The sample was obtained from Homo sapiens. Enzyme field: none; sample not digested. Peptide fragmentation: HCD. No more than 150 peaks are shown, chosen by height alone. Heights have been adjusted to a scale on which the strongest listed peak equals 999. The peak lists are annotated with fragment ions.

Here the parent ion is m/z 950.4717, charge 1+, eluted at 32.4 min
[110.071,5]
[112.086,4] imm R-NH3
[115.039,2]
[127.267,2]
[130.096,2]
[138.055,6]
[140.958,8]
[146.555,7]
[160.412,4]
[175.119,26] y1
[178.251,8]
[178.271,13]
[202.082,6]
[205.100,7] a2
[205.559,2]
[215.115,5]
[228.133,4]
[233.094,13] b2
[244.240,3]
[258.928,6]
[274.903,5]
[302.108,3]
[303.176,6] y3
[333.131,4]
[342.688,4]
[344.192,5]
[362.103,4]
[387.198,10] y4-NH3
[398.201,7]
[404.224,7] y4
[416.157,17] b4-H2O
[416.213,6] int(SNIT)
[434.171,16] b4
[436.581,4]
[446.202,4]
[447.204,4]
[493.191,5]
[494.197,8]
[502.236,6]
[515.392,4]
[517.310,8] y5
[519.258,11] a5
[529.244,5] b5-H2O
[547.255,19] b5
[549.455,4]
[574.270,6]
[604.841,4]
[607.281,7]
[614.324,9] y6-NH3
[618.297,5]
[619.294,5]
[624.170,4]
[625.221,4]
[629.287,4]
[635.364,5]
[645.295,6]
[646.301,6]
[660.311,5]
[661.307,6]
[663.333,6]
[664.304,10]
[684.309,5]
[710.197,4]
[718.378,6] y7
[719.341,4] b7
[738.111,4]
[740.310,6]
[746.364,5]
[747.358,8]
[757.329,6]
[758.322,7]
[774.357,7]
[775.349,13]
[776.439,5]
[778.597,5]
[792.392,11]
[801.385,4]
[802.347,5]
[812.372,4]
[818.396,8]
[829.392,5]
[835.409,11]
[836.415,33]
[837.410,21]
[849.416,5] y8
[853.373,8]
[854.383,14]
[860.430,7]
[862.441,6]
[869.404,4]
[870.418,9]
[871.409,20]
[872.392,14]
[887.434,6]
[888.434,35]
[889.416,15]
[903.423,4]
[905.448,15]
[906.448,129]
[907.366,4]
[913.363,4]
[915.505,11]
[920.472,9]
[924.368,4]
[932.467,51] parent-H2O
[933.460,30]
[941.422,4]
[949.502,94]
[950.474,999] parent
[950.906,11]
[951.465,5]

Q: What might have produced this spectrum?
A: TMSNITAGR - 99%

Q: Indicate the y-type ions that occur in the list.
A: y1, y3, y4, y5, y7 and y8.

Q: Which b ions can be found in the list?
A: b2, b4, b5 and b7.

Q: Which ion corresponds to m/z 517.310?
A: Ion y5 is the peak at m/z 517.310: the last 5 residues (ITAGR), charge 1+.

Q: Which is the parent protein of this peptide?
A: Importin subunit alpha-1 (KPNA2, P52292), residues 358 to 366.